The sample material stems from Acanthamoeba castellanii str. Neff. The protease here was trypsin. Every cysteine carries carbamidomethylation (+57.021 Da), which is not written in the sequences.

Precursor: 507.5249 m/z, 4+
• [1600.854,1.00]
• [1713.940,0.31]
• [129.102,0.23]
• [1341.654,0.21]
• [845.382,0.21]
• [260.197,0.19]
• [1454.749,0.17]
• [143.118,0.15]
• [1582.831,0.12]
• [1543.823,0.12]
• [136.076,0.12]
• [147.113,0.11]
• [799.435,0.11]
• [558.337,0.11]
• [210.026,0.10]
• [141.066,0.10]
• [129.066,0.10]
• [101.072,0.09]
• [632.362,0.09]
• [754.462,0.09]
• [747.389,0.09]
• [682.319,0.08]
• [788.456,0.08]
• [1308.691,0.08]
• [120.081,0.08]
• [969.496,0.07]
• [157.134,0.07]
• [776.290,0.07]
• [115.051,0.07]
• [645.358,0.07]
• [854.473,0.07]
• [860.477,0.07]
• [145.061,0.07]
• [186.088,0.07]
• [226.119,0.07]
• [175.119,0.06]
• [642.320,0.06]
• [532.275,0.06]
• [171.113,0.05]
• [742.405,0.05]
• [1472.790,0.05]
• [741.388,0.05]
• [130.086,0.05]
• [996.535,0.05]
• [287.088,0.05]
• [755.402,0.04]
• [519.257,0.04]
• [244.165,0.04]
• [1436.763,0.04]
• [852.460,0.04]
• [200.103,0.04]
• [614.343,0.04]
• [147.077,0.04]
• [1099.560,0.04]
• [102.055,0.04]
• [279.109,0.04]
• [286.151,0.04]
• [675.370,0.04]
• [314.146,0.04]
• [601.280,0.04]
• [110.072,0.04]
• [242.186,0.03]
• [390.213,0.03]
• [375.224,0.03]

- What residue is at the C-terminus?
  K = lysine.

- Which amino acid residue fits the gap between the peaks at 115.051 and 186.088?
  The gap equals 71.037 and corresponds to alanine (A), which has a residue mass of 71.037.

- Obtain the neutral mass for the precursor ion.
  First m/z − 1.00728, then × 4: 2026.070 Da.

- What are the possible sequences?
  GGAGALGADRIEVIDEKDLK
P(correct): 0.99

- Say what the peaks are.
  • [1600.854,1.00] y14
• [1713.940,0.31] y15
• [129.102,0.23] y1-H2O
• [1341.654,0.21] n/a
• [845.382,0.21] n/a
• [260.197,0.19] y2
• [1454.749,0.17] n/a
• [143.118,0.15] internal LG-CO
• [1582.831,0.12] y14-H2O
• [1543.823,0.12] y13
• [136.076,0.12] n/a
• [147.113,0.11] y1
• [799.435,0.11] n/a
• [558.337,0.11] n/a
• [210.026,0.10] n/a
• [141.066,0.10] n/a
• [129.066,0.10] internal GA
• [101.072,0.09] internal GA-CO
• [632.362,0.09] y5
• [754.462,0.09] n/a
• [747.389,0.09] y6
• [682.319,0.08] n/a
• [788.456,0.08] n/a
• [1308.691,0.08] n/a
• [120.081,0.08] n/a
• [969.496,0.07] n/a
• [157.134,0.07] n/a
• [776.290,0.07] n/a
• [115.051,0.07] b2
• [645.358,0.07] n/a
• [854.473,0.07] n/a
• [860.477,0.07] y7
• [145.061,0.07] n/a
• [186.088,0.07] b3
• [226.119,0.07] n/a
• [175.119,0.06] n/a
• [642.320,0.06] n/a
• [532.275,0.06] n/a
• [171.113,0.05] internal LG
• [742.405,0.05] n/a
• [1472.790,0.05] y12
• [741.388,0.05] n/a
• [130.086,0.05] y1-NH3
• [996.535,0.05] n/a
• [287.088,0.05] n/a
• [755.402,0.04] n/a
• [519.257,0.04] n/a
• [244.165,0.04] n/a
• [1436.763,0.04] n/a
• [852.460,0.04] n/a
• [200.103,0.04] internal AGA
• [614.343,0.04] n/a
• [147.077,0.04] n/a
• [1099.560,0.04] n/a
• [102.055,0.04] E immonium
• [279.109,0.04] n/a
• [286.151,0.04] a5
• [675.370,0.04] n/a
• [314.146,0.04] b5
• [601.280,0.04] n/a
• [110.072,0.04] n/a
• [242.186,0.03] y2-H2O
• [390.213,0.03] n/a
• [375.224,0.03] y3

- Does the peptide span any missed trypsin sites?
  The missed-cleavage count is 2, with no cut after R10 and K17.

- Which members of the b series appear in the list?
  b2, b3 and b5.

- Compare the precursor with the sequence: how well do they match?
  The calculated value is m/z 507.5246, and the resulting error is +0.5 ppm.